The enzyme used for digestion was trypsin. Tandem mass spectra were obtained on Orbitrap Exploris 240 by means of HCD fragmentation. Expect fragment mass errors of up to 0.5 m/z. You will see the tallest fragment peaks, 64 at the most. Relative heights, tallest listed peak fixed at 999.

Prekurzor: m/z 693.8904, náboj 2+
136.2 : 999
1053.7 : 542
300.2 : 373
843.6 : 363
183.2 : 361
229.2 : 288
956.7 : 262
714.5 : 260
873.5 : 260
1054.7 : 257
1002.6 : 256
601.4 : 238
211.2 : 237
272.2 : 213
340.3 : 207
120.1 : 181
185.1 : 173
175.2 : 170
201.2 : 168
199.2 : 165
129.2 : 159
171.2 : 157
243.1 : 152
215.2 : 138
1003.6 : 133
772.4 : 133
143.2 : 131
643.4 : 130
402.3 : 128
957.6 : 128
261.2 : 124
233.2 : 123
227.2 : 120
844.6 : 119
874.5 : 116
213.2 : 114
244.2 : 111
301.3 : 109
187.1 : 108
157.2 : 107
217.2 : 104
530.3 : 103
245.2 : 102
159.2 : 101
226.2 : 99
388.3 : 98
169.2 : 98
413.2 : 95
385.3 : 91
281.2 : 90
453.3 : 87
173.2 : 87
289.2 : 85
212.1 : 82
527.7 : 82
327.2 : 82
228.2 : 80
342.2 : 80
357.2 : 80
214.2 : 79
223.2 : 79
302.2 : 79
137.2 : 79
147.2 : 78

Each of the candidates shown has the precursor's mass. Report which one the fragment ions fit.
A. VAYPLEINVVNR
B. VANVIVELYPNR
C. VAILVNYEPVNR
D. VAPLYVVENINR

A
The b and y ion matches total 11 for A, 4 for B, 4 for C and 6 for D.

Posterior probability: 99%
Peak annotations: 175.2 [y1+]; 289.2 [y2+]; 388.3 [y3+]; 601.4 [y5+]; 714.5 [y6+]; 843.6 [y7+]; 956.7 [y8+]; 1053.7 [y9+]; 171.2 [b2+]; 157.2 [y1-H2O+]; 272.2 [y2-NH3+]; 413.2 [b4-H2O+]; 143.2 [a2+]; 136.2 [imm(Y)]; 844.6 [y7+ M+1]; 957.6 [y8+ M+1]; 1054.7 [y9+ M+1]